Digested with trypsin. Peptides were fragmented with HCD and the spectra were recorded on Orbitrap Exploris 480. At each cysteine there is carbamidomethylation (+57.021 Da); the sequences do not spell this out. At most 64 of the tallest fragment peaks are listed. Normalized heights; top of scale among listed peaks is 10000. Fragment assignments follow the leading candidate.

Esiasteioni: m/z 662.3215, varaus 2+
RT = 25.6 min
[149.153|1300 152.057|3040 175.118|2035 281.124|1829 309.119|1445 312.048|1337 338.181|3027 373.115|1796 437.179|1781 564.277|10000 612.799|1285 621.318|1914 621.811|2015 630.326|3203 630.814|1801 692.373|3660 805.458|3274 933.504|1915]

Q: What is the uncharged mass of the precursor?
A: A neutral mass of 1322.628 Da follows from (m/z − 1.00728) × 2.

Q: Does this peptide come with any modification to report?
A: Yes: oxidation on M4.

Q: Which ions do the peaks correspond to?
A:
175.12  y1 +R
338.18  y2 +Y
564.28  y4 +PE
692.37  y5 +K
805.46  y6 +L
933.50  y7 +Q
373.12  b4-H2O
630.33  p-CH4SO++

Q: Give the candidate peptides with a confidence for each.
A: EGGM[Oxidation]QLKPEYR - 99%